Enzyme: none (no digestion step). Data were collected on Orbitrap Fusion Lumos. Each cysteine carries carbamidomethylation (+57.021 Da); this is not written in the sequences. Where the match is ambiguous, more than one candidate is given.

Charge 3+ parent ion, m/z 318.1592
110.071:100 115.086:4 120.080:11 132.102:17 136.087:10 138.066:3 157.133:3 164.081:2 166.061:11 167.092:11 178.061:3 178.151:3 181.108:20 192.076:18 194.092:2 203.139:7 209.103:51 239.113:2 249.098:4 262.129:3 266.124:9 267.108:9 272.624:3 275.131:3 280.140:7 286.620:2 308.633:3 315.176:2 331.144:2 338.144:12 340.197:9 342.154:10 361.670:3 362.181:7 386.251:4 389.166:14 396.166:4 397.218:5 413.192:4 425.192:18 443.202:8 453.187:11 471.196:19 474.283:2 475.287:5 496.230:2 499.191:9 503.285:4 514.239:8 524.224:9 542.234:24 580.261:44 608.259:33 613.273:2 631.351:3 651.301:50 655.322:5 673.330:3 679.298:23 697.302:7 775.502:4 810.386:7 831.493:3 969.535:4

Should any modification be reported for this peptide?
No, nothing to report.

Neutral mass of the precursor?
Taking the proton mass 1.00728 off the m/z and then multiplying by 3 gives 951.456 Da.

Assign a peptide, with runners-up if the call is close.
AAHEFGHAL
Assignment confidence: 0.99

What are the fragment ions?
110.071 -> Imm-H, 115.086 -> a2, 120.080 -> Imm-F, 132.102 -> y1, 203.139 -> y2, 262.129 -> b3-H2O, 266.124 -> internal GHA, 280.140 -> b3, 338.144 -> internal AHE, 340.197 -> y3, 342.154 -> internal FGH, 397.218 -> y4, 413.192 -> internal FGHA, 471.196 -> internal HEFG, 613.273 -> b6, 655.322 -> y6-H2O, 673.330 -> y6, 810.386 -> y7

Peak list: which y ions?
y1, y2, y3, y4, y6 and y7.

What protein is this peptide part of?
Matrix metalloproteinase-20 (MMP20, O60882, Homo sapiens), residues 224 to 232; the same sequence is also encoded elsewhere (other genes: 2).